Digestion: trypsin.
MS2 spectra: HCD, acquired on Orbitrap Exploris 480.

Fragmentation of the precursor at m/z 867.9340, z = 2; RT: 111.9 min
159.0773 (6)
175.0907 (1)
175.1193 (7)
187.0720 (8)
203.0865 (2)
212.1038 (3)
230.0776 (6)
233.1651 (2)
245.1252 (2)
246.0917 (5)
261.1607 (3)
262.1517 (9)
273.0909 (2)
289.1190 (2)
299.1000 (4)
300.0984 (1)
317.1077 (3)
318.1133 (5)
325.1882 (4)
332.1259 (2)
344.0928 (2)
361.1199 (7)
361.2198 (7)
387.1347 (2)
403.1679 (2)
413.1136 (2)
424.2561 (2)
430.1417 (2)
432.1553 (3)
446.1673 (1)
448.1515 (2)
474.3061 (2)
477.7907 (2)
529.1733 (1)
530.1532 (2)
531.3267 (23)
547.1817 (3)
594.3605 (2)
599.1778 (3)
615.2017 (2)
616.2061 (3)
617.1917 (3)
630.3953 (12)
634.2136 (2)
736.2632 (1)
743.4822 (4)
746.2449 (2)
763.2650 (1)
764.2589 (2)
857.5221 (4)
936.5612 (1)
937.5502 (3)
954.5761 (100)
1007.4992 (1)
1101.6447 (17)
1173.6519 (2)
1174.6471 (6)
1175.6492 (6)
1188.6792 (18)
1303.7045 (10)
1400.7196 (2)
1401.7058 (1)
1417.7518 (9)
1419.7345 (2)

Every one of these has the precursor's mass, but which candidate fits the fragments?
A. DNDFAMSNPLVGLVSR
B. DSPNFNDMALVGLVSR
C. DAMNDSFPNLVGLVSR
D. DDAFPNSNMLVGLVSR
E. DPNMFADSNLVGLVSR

Candidate C: DAMNDSFPNLVGLVSR.

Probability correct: 90%
Fragment assignments: y1 at 175.1193; y2 at 262.1517; y3 at 361.2198; y4 at 474.3061; y5 at 531.3267; y6 at 630.3953; y7 at 743.4822; y8 at 857.5221; y9 at 954.5761; y9++ at 477.7907; y10 at 1101.6447; y11 at 1188.6792; y12 at 1303.7045; y13 at 1417.7518; b2 at 187.0720; b3 at 318.1133; b4 at 432.1553; b5 at 547.1817; b6 at 634.2136; y2-NH3 at 245.1252; y9-H2O at 936.5612; y9-NH3 at 937.5502; y13-NH3 at 1400.7196; b3-H2O at 300.0984; b5-H2O at 529.1733; b5-NH3 at 530.1532; b6-H2O at 616.2061; b6-NH3 at 617.1917; b7-NH3 at 764.2589; a2 at 159.0773; internal AM-CO at 175.0907; internal AM at 203.0865; internal PN at 212.1038; internal ND at 230.0776; internal MN at 246.0917; internal NDS-H2O at 299.1000; internal NDS at 317.1077; internal PNL at 325.1882; internal MND at 361.1199; internal PNLV at 424.2561; internal MNDS at 448.1515; internal PNLVGL at 594.3605